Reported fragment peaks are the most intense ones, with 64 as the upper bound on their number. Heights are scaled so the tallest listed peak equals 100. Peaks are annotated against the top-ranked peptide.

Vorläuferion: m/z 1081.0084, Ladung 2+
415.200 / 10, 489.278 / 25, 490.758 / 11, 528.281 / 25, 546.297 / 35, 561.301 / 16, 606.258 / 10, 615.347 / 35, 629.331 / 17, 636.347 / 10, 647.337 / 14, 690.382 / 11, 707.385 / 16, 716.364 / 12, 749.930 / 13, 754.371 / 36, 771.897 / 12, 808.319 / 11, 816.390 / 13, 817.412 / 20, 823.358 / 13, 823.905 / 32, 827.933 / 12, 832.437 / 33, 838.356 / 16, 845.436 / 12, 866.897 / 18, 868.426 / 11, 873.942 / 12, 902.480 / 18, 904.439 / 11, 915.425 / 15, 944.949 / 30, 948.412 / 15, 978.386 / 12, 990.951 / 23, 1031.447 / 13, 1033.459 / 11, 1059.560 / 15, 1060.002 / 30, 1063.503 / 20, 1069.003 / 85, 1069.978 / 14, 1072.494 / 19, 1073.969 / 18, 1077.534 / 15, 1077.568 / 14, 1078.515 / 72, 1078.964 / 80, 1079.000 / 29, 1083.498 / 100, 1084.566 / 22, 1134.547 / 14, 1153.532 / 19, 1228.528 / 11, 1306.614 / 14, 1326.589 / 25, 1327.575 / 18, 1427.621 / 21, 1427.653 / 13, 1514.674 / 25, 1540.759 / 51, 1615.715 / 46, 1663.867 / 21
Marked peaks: 415.200: b4-H2O | 489.278: y4 | 528.281: b5-H2O | 546.297: b5 | 629.331: b6-H2O | 636.347: y5 | 647.337: b6 | 707.385: y6 | 716.364: b7-H2O | 817.412: b8-H2O | 904.439: b9-H2O | 915.425: y17^2+ | 1072.494: parent-NH3^2+ | 1078.515: b11-H2O | 1326.589: b13 | 1427.653: y13 | 1514.674: y14 | 1615.715: y15
ID: MISTITSTSSSDDQAFNSLR
Match confidence: probable
Other contenders: none
Mass error: +0.8 ppm
Intensity explained: 28%
Cleavages seen: 8 of 19
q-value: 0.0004
Specificity: one end was not made by the enzyme
Stretches of unproven order: M1-S3, T4-I5, T8-D13, N17-R20

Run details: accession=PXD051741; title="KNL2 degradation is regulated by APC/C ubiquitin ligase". In terms of species, the sample is from Arabidopsis thaliana. Sample details: extract: IgG bead affinity purification, in-gel tryptic digest. Proteins were subjected to digestion with trypsin. What were the spectra measured on? maXis.